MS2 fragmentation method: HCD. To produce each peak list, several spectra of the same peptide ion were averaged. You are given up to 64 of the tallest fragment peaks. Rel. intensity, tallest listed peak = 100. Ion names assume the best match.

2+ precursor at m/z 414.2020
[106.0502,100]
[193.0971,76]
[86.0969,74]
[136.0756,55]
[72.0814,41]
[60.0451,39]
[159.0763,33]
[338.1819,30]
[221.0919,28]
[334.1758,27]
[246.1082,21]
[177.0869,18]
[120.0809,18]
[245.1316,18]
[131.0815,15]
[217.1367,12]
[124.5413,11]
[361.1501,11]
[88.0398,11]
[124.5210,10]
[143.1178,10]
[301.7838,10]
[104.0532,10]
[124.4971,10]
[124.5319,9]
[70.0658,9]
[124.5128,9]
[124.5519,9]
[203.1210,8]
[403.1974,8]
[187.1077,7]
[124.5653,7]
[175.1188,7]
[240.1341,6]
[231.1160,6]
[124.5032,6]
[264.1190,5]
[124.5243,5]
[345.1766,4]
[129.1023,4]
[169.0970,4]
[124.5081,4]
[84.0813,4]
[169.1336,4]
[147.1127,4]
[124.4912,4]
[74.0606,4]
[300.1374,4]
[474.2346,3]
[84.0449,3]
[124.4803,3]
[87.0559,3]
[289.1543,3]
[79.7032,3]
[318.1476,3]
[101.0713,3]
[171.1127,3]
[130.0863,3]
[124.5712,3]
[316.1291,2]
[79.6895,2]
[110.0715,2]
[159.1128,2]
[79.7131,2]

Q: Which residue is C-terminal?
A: It is serine (S).

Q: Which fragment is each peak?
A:
| m/z | ion |
|---|---|
| 60.0451 | immonium S |
| 72.0814 | immonium V |
| 86.0969 | immonium L/I |
| 88.0398 | y1-H2O |
| 104.0532 | immonium M |
| 106.0502 | y1 |
| 136.0756 | immonium Y |
| 159.0763 | y2-H2O |
| 159.1128 | VS-CO internal |
| 169.0970 | VS-H2O internal |
| 177.0869 | y2 |
| 187.1077 | VS internal |
| 193.0971 | a2 |
| 203.1210 | MV-CO internal |
| 217.1367 | LM-CO internal |
| 221.0919 | b2 |
| 231.1160 | MV internal |
| 245.1316 | LM internal |
| 246.1082 | y3-H2O |
| 264.1190 | y3 |
| 300.1374 | MVS-H2O internal |
| 318.1476 | MVS internal |
| 334.1758 | b3 |
| 345.1766 | y4-H2O |

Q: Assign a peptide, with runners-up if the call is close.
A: GYLMVSAS 0.99

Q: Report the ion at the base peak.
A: At m/z 106.0502 the ion is y1, which denotes the last residue (S), charge 1+.

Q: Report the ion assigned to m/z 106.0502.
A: The ion y1 accounts for m/z 106.0502: the last residue (S), charge 1+.

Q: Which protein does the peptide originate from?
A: Transcriptional regulatory protein CpxR (cpxR, P0AE88), residues 225 to 232.